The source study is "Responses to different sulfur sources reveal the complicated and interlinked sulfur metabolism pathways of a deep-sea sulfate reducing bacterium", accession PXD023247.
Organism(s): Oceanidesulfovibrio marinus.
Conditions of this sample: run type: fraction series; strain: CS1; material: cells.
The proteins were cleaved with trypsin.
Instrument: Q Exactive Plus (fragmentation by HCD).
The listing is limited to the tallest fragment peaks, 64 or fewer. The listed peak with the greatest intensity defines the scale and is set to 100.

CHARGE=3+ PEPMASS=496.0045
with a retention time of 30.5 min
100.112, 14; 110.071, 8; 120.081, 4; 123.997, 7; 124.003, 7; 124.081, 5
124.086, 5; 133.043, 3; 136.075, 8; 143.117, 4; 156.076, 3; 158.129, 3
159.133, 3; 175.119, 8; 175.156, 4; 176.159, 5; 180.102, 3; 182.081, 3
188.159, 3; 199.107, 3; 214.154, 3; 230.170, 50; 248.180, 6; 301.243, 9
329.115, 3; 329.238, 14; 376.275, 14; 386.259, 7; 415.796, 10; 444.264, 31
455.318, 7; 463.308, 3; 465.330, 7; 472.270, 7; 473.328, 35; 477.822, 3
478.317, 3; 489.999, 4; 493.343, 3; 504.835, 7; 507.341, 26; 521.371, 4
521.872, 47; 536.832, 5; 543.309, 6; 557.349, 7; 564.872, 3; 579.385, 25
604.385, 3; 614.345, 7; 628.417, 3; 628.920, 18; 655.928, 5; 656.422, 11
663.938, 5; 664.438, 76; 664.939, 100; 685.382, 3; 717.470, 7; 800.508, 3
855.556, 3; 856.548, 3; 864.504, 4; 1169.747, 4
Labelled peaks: 376.28 -> y1 +K(+229.16), 473.33 -> y2 +P, 415.80 -> y3++ +K(+229.16), 465.33 -> y4++ +V, 521.87 -> y5++ +I, 579.39 -> y6++ +D, 329.24 -> b1 +(+229.16)-V, 444.26 -> b2 +D, 557.35 -> b3 +I, 656.42 -> b4 +V, 507.34 -> b5++ +K(+229.16), 455.32 -> y2-H2O, 301.24 -> a1, 490.00 -> parent-H2O+++, 230.17 -> intact tag
Possible identities:
  (+229.16)-VDIVK(+229.16)PK(+229.16) (prob. 0.99)
PTMs: a TMT 6/10/11-plex tag on the N-terminus, a TMT 6/10/11-plex tag on K5 and a TMT 6/10/11-plex tag on K7
Chemical formula: C61[13C]12H127N12[15N]3O16
Precursor error: +1.2 ppm
Matched intensity: 42%
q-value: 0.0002
Protein: GTPase Era (era, A0A6P1ZP37)
Protein positions: 137-143
Organism: Oceanidesulfovibrio marinus
Observed mass: 1484.992 Da